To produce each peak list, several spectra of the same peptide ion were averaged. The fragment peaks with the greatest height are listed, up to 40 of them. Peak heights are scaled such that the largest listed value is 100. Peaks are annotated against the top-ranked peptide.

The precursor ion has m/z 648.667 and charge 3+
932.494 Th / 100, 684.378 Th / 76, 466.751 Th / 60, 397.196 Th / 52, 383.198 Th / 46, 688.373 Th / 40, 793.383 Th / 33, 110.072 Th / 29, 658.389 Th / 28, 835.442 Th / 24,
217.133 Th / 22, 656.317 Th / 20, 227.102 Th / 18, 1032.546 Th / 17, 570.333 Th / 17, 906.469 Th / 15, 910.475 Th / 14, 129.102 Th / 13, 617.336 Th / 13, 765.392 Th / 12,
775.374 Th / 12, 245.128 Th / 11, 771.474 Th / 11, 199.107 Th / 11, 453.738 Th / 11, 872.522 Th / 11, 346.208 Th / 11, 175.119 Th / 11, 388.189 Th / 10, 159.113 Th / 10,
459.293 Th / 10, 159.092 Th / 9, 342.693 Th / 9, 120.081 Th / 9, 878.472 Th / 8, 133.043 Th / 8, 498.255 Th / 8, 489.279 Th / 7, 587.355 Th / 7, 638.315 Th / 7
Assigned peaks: y4 at 346.208 | y5 +L at 459.293 | y6 +Q at 587.355 | y7 +A at 658.389 | y8 +L at 771.474 | y9 +T at 872.522 | y1-H2O at 129.102 | b7-NH3 at 765.392 | b7-NH3^2+ at 383.198
Assignment: [+58.0055]-LRGSVNPEC[+58.0055]TLAQLGAAK, probability 0.90
Modifications: carboxymethylation on the N-terminus and carboxymethylation on C9; Elemental formula: C81H138N24O29S; Theoretical neutral mass: 1942.9782 Da; Share of listed intensity explained: 18%; Backbone bonds with an ion: 6 of 17; Protein's organism: Escherichia coli; Order not fixed by the main ion series: L1-C9, G15-K18

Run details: Sample from Escherichia coli. Fragmentation mode: HCD.